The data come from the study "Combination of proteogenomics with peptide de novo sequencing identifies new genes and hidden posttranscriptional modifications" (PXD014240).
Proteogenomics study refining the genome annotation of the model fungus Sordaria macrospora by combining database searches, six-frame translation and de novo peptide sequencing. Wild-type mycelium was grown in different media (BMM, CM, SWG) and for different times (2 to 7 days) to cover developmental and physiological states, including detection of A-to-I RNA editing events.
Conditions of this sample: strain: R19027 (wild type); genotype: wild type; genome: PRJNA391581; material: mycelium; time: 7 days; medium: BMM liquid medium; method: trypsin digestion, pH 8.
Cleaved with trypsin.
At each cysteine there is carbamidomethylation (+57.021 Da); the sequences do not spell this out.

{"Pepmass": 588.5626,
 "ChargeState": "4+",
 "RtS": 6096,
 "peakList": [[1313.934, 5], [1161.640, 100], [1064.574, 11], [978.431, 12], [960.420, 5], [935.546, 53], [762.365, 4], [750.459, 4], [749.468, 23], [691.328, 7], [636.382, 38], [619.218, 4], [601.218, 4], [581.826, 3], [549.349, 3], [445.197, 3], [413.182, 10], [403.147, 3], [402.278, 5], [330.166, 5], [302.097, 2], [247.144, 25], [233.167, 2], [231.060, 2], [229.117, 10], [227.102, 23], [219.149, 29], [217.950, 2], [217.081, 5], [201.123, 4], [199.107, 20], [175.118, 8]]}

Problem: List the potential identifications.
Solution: VFITDDATDLVPEWLSFVKGV
ID confidence: 99%

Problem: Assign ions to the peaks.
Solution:
201.12  int. LS
219.15  a2
247.14  b2
402.28  y4
403.15  int. TDDA
445.20  int. ITDD
549.35  y5
636.38  y6
691.33  b6
749.47  y7
762.37  b7
935.55  y8
960.42  b9-H2O
978.43  b9
1064.57  y9
1161.64  y10

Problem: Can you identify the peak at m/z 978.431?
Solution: You are looking at b9 at m/z 978.431, which corresponds to the first 9 residues (VFITDDATD), charge 1+.

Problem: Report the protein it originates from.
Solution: Histidine kinase/HSP90-like ATPase domain-containing protein (SMACR_04445, A0A8S8ZWW4), residues 347 to 367.